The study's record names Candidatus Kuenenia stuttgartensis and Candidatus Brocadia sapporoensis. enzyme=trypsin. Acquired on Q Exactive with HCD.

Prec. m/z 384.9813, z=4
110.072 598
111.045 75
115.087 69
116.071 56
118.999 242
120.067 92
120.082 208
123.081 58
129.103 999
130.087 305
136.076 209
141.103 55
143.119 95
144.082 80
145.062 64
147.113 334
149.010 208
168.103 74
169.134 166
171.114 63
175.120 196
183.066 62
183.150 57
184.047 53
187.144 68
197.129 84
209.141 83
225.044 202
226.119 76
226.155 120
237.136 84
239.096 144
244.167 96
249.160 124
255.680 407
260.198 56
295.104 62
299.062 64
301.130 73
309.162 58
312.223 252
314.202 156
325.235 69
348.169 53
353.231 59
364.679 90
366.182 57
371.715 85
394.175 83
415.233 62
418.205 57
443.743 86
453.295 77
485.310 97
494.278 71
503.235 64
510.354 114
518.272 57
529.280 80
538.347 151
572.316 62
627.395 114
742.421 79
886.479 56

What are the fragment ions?
147.113 y(1) +K | 260.198 y(2) +L | 627.395 y(5) +NRP | 314.202 y(5)++ | 742.421 y(6) +S(+27.99) | 371.715 y(6)++ | 415.233 y(7)++ +S | 886.479 y(8) +G | 443.743 y(8)++ | 538.347 b(5) | 129.103 y(1)-H2O | 130.087 y(1)-NH3 | 510.354 a(5)

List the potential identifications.
GKRPVLGSS(+27.99)NRPLK
Confidence: very likely
Lower-ranked matches: none

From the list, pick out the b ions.
b5.

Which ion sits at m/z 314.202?
The annotation at m/z 314.202 is y(5)++, which stands for the last 5 residues (NRPLK), charge 2+.